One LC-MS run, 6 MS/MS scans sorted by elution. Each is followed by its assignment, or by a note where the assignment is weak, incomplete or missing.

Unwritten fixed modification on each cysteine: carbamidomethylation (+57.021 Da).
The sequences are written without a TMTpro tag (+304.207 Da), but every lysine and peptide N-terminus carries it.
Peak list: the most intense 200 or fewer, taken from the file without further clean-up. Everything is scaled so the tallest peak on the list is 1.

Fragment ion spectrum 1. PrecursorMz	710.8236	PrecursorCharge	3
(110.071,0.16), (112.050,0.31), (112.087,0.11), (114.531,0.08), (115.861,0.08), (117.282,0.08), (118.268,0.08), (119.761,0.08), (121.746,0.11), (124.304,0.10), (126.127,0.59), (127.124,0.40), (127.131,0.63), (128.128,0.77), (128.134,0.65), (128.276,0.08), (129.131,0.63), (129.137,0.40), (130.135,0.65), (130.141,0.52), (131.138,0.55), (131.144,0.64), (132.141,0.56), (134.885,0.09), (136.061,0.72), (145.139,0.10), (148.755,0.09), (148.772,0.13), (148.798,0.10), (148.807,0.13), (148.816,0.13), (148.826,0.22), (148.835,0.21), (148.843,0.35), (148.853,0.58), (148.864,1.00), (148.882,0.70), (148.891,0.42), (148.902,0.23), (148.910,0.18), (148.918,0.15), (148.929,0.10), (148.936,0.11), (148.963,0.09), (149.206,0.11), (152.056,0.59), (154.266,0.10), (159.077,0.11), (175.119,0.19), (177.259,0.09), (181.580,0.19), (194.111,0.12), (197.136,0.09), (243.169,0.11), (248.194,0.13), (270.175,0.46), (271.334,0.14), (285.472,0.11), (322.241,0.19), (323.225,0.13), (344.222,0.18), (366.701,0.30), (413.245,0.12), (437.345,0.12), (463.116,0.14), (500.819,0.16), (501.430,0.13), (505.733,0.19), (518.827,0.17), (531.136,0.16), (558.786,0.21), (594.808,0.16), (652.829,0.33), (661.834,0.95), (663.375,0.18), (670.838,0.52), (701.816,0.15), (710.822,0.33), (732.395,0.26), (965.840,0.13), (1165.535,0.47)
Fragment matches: none made
First choice: no reliable match

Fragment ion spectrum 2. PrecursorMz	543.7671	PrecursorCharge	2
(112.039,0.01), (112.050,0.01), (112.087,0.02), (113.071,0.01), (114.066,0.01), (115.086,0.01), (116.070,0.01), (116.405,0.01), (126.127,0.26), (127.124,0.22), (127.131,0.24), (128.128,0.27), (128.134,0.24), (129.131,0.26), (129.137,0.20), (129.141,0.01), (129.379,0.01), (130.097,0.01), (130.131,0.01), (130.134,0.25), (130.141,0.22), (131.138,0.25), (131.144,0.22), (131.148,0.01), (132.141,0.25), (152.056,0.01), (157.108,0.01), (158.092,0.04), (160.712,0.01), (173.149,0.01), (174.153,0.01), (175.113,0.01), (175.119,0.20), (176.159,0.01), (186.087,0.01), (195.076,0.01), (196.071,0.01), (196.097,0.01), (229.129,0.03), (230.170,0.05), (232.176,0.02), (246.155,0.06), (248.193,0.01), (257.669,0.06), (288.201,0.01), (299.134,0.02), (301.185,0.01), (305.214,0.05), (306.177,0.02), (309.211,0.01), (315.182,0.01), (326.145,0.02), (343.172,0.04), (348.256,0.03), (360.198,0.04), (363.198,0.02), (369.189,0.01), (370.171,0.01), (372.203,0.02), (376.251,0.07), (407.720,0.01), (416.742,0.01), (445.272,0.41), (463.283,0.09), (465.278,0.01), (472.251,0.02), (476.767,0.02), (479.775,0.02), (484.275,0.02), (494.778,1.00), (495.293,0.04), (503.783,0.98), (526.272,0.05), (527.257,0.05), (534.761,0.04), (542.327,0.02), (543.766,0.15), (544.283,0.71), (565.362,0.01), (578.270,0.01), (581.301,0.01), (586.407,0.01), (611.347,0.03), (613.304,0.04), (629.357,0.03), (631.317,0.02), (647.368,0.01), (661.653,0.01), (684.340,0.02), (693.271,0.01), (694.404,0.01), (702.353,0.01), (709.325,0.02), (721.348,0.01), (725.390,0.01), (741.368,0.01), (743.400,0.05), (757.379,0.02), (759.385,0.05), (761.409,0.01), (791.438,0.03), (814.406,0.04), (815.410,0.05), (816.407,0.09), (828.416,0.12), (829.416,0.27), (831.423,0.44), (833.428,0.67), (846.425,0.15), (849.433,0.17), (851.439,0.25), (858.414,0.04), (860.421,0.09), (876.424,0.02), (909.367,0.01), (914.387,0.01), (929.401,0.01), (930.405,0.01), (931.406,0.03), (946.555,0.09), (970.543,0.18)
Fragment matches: 494.778 -> parent-H3PO4++, 445.272 -> b2-H3PO4, 128.128 -> reporter ion, 126.127 -> reporter ion, 129.131 -> reporter ion, 131.138 -> reporter ion, 130.134 -> reporter ion, 132.141 -> reporter ion, 127.131 -> reporter ion, 128.134 -> reporter ion, 127.124 -> reporter ion, 130.141 -> reporter ion, 131.144 -> reporter ion, 175.119 -> y1, 129.137 -> reporter ion, 543.766 -> parent++, 376.251 -> b1, 246.155 -> y2, 526.272 -> y5-H2O, 527.257 -> y5-NH3, 743.400 -> b5-H3PO4, 305.214 -> tag ion, 158.092 -> y1-NH3, 613.304 -> y6-H3PO4, 534.761 -> parent-H2O++, 360.198 -> y3, 343.172 -> y3-NH3, 629.357 -> b4-H3PO4, 348.256 -> a1, 229.129 -> y2-NH3, 112.087 -> immonium R-NH3, 709.325 -> b4-H2O, 299.134 -> int(PSN), 157.108 -> y1-H2O, 370.171 -> int(PSNA), 130.131 -> reporter ion, 129.141 -> reporter ion, 693.271 -> y6-H2O, 131.148 -> reporter ion
First choice: AS(ph)PSNAR
Conf.: likely
Alternative assignments: ASPS(ph)NAR (unlikely)

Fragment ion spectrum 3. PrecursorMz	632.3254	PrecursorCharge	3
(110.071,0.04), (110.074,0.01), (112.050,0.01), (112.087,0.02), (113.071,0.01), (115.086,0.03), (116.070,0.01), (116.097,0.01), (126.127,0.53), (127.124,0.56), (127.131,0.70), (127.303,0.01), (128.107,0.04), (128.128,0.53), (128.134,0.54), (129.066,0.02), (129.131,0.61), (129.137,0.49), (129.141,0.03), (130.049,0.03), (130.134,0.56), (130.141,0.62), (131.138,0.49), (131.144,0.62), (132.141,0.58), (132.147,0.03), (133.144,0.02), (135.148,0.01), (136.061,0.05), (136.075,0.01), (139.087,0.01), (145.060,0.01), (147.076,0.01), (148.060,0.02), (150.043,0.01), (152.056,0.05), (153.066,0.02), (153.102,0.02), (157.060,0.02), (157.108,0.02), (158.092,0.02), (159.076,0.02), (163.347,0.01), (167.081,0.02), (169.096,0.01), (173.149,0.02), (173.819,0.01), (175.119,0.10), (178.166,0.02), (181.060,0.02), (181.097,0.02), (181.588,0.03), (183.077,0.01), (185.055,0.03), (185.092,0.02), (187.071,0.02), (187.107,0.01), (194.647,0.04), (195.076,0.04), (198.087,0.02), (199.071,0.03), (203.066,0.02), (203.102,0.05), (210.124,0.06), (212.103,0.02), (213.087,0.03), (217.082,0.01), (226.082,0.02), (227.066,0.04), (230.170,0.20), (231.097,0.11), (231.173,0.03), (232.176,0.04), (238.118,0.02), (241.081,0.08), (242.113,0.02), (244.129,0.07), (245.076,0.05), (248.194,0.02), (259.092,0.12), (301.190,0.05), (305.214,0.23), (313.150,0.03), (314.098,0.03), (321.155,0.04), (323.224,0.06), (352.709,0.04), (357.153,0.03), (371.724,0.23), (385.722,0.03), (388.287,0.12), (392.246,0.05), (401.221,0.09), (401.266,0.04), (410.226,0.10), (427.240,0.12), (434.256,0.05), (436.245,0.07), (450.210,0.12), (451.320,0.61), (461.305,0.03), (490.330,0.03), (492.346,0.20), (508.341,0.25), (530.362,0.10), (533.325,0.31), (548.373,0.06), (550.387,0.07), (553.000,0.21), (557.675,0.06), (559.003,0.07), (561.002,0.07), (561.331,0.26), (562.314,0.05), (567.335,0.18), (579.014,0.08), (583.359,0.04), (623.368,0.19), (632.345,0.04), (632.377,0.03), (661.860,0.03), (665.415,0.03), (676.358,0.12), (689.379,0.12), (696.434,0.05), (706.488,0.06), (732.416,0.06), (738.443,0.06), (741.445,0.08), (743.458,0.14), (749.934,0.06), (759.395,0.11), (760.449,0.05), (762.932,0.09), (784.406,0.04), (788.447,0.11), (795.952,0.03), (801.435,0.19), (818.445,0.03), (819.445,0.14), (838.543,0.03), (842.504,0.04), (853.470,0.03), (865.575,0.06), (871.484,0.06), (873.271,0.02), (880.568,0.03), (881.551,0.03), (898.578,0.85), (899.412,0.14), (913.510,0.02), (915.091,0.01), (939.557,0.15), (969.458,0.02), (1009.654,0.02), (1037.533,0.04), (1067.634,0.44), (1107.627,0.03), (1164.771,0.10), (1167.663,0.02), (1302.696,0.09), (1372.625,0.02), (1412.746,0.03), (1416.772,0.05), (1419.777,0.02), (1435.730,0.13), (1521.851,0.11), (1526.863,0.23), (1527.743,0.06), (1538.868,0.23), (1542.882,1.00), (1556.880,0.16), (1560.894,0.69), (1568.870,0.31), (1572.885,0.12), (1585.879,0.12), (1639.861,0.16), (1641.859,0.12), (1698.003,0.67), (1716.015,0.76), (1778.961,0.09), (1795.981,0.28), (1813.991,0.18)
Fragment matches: none made
First choice: unidentified

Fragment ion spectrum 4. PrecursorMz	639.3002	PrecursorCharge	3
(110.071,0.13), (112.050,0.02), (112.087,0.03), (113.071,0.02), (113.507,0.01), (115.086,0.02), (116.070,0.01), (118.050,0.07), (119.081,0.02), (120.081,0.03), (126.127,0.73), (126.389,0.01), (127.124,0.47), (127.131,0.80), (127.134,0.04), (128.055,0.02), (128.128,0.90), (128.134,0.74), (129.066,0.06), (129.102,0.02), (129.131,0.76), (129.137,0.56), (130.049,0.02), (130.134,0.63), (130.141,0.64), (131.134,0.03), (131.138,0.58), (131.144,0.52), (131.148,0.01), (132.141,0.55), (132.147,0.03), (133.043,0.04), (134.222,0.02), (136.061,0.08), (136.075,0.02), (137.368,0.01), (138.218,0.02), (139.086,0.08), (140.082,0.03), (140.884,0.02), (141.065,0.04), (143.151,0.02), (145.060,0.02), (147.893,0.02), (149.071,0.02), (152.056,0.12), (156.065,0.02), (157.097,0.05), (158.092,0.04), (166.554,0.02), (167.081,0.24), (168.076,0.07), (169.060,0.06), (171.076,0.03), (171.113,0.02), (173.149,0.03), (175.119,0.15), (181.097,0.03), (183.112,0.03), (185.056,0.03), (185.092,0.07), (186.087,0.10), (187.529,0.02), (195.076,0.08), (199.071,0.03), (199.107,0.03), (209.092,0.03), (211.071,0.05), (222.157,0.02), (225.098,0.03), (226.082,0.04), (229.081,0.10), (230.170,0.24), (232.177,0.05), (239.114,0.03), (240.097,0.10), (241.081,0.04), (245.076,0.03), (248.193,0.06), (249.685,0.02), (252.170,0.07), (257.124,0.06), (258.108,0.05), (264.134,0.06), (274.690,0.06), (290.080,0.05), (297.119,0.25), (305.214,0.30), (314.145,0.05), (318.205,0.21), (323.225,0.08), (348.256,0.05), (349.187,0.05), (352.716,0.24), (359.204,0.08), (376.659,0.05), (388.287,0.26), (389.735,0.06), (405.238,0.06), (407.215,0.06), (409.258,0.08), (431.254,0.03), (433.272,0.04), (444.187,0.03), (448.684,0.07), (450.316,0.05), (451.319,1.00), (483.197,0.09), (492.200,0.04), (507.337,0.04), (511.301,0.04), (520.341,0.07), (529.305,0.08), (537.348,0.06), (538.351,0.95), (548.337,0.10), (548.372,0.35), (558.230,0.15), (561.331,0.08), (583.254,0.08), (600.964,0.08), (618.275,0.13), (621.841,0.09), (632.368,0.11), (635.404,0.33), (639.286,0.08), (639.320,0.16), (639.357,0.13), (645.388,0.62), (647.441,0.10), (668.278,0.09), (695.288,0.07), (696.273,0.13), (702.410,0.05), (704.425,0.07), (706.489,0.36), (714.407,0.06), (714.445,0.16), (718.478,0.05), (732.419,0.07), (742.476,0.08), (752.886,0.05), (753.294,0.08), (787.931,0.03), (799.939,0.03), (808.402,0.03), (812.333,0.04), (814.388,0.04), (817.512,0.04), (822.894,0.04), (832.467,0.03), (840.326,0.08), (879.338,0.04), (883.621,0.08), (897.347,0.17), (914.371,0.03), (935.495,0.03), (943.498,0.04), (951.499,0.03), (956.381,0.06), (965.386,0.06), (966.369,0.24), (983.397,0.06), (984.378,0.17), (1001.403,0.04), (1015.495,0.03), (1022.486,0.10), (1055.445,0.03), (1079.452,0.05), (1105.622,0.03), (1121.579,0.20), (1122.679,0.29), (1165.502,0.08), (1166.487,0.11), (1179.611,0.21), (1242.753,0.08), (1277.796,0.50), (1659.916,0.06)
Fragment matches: none made
First choice: no confident match

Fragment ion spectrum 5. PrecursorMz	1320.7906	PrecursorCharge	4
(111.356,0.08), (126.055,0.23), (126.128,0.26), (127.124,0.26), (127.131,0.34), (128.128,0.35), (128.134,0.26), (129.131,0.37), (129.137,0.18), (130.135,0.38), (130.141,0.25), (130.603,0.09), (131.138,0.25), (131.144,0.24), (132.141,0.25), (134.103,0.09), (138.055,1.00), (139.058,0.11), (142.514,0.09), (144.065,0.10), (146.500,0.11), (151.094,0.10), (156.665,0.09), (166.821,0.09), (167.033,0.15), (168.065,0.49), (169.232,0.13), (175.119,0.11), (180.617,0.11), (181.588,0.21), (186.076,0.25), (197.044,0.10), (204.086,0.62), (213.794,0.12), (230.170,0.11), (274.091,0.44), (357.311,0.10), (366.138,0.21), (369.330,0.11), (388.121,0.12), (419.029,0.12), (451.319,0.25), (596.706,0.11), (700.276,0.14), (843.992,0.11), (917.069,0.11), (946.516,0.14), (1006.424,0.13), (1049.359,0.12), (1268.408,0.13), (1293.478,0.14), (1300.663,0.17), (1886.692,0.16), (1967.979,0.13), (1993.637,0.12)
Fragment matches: none made
First choice: none found

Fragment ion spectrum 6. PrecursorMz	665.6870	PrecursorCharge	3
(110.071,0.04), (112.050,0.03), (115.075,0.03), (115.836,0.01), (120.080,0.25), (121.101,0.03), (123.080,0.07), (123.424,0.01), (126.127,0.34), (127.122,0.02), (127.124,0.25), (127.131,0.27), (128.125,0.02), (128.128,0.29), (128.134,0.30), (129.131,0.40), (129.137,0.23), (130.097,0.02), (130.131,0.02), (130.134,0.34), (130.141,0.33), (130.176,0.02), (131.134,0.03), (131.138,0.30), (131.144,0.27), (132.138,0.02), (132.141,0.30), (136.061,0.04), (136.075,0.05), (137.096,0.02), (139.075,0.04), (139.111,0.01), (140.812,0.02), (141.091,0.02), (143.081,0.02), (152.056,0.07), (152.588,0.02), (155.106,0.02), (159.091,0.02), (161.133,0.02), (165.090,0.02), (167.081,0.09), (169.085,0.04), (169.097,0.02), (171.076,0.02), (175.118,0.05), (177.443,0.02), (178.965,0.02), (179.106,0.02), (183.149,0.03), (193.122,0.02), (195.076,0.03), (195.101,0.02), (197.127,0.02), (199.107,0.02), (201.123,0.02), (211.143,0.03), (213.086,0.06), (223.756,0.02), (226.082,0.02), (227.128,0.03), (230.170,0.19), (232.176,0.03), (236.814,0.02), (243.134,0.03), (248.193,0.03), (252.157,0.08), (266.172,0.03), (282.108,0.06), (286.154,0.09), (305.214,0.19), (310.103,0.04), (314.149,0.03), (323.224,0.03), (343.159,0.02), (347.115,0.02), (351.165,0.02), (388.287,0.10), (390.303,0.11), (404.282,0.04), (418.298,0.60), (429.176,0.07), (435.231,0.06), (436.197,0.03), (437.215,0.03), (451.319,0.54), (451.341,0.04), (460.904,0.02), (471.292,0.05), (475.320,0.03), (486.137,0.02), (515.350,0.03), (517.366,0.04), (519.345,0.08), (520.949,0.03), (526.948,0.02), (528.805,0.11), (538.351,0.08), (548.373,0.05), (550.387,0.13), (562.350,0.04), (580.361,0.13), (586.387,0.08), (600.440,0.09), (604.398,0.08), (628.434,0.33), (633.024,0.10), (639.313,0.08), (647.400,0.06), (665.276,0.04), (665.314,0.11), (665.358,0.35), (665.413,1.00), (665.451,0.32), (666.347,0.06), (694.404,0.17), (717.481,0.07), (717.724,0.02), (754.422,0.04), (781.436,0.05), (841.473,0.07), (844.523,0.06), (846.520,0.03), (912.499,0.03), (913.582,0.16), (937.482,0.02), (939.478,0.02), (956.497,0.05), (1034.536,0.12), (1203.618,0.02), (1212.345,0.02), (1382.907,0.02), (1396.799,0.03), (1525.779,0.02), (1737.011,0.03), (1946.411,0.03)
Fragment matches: 418.298 -> b1, 451.319 -> y1, 129.131 -> reporter ion, 130.134 -> reporter ion, 126.127 -> reporter ion, 628.434 -> b3, 130.141 -> reporter ion, 132.141 -> reporter ion, 128.134 -> reporter ion, 131.138 -> reporter ion, 128.128 -> reporter ion, 131.144 -> reporter ion, 127.131 -> reporter ion, 120.080 -> immonium F, 127.124 -> reporter ion, 129.137 -> reporter ion, 305.214 -> tag ion, 694.404 -> y3, 580.361 -> y2, 390.303 -> a1, 633.024 -> parent-H3PO4+++, 600.440 -> a3, 841.473 -> y4, 844.523 -> b5-H3PO4, 956.497 -> y5, 562.350 -> y2-H2O, 515.350 -> b2, 131.134 -> reporter ion, 939.478 -> y5-NH3, 127.122 -> reporter ion, 130.131 -> reporter ion, 132.138 -> reporter ion, 128.125 -> reporter ion
First choice: IPLFS(ph)PDFNEK
Conf.: confident
Precursor error: -1.0 ppm
Matched intensity: 53%
Bond coverage: 8 of 10
Protein's organism: Mus musculus
Residues the ladder does not order: F4-P6

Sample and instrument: Species: Mus musculus. Sample details: material: chondrocytes; extract: phosphopeptide enriched (Fe-NTA); fraction: 08. The protease used was trypsin. Source instrument: Orbitrap Fusion Lumos.